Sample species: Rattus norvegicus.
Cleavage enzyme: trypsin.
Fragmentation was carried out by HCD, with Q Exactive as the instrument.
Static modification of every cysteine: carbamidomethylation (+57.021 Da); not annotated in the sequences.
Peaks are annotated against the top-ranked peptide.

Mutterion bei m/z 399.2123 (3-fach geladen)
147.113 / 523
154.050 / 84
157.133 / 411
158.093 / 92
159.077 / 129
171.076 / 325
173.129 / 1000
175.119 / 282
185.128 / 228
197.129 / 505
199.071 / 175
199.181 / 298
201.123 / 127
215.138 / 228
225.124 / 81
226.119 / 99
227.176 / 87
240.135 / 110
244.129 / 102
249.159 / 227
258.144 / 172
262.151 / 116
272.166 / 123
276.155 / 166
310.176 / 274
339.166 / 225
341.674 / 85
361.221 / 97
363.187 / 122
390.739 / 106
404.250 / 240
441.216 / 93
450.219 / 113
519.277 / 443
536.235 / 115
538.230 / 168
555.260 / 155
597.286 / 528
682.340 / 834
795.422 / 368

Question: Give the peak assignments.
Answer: y1 = 147.113; y2 = 276.155; y3 = 404.250; y4 = 519.277; y5 = 682.340; y5++ = 341.674; y6 = 795.422; y2-H2O = 258.144; b2-H2O = 199.071; internal YDKE = 536.235

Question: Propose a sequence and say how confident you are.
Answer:
1. ESALLYDKEK (99%)

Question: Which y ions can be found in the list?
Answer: y1, y2, y3, y4, y5 and y6.

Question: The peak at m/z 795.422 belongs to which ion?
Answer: For m/z 795.422, the assignment is y6: the last 6 residues (LYDKEK), charge 1+.

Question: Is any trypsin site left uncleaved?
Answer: Uncut after K8; total 1.

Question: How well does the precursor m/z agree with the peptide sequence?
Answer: Error in ppm: +1.5 (calculated m/z 399.2117).